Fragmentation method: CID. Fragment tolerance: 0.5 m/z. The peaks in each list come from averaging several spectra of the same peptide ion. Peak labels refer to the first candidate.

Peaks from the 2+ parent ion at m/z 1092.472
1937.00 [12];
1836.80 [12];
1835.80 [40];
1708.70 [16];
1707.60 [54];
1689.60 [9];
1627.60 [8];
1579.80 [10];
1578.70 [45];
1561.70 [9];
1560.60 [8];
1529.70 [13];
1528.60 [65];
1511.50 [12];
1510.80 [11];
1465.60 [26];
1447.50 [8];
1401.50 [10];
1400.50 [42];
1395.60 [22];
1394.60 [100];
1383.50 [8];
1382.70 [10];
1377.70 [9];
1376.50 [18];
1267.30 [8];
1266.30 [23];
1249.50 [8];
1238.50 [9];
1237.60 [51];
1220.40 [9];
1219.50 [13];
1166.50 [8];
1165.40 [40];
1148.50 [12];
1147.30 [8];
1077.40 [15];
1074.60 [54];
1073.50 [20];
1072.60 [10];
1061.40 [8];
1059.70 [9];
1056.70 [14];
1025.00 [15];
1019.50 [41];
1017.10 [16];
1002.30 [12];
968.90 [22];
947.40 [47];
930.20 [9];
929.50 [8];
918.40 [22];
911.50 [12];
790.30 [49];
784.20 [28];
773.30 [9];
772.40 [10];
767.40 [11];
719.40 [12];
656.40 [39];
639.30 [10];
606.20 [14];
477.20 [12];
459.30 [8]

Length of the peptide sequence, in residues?
It has 19 residues.

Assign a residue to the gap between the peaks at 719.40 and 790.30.
Between the peaks lies a gap of 70.90, matching alanine (A), for which the residue mass is 71.04.

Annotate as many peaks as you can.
[(477.20, "y4"), (606.20, "y5"), (719.40, "y6"), (790.30, "y7"), (918.40, "y8"), (1019.50, "y9"), (1237.60, "y11"), (1400.50, "y12"), (1528.60, "y13"), (1627.60, "y14"), (656.40, "b6"), (784.20, "b7"), (947.40, "b8"), (1165.40, "b10"), (1266.30, "b11"), (1394.60, "b12"), (1465.60, "b13"), (1578.70, "b14"), (1707.60, "b15"), (1835.80, "b16"), (1937.00, "b17"), (459.30, "y4-H2O"), (772.40, "y7-H2O"), (1073.50, "y10-NH3"), (1219.50, "y11-H2O"), (1382.70, "y12-H2O"), (639.30, "b6-NH3"), (767.40, "b7-NH3"), (929.50, "b8-H2O"), (930.20, "b8-NH3"), (1077.40, "b9-NH3"), (1147.30, "b10-H2O"), (1148.50, "b10-NH3"), (1249.50, "b11-NH3"), (1376.50, "b12-H2O"), (1447.50, "b13-H2O"), (1560.60, "b14-H2O"), (1689.60, "b15-H2O"), (1166.50, "b10 13C"), (1220.40, "y11-H2O 13C"), (1238.50, "y11 13C"), (1267.30, "b11 13C"), (1377.70, "b12-H2O 13C"), (1395.60, "b12 13C"), (1401.50, "y12 13C"), (1529.70, "y13 13C"), (1579.80, "b14 13C"), (1708.70, "b15 13C"), (1836.80, "b16 13C")]

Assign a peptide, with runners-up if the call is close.
DNDPDVQYFATQALEQTND (99%)

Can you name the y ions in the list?
y4, y5, y6, y7, y8, y9, y11, y12, y13 and y14.

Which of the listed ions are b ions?
b6, b7, b8, b10, b11, b12, b13, b14, b15, b16 and b17.

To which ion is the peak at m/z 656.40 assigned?
m/z 656.40 is identified as b6, representing the first 6 residues (DNDPDV), charge 1+.

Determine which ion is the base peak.
m/z 1394.60 is b12: the first 12 residues (DNDPDVQYFATQ), charge 1+.